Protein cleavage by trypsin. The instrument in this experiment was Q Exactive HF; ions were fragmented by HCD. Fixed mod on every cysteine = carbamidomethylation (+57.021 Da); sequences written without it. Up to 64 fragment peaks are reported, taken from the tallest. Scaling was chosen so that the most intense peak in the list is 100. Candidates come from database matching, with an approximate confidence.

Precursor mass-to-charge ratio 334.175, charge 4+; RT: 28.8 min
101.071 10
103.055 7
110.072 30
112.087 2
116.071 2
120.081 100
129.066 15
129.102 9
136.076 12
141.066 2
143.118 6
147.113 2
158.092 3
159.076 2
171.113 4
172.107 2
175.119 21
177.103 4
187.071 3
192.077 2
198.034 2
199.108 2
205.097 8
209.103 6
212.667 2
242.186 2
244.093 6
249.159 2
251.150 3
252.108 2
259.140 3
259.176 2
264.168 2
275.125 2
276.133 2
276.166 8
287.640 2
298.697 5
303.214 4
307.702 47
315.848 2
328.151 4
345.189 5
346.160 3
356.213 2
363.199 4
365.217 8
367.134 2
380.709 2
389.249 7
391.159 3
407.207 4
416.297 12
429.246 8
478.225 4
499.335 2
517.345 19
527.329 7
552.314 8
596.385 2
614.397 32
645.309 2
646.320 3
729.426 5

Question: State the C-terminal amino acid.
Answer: R, arginine.

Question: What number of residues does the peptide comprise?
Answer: It contains 11 residues.

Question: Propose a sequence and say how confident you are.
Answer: AHHLDAHYITR
How sure: very high, 99%
Close rivals: none found

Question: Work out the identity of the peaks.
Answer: 175.119 y1, 276.166 y2, 389.249 y3, 552.314 y4, 345.189 y5²⁺, 380.709 y6²⁺, 209.103 b2, 346.160 b3, 287.640 b5²⁺, 645.309 b6, 158.092 y1-NH3, 259.140 y2-NH3, 328.151 b3-H2O, 110.072 Imm-H, 112.087 Imm-R-NH3, 136.076 Imm-Y

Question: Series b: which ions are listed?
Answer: b2, b3, b5 and b6.

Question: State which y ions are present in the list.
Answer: y1, y2, y3, y4, y5 and y6.

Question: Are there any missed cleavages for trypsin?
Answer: No missed cleavages.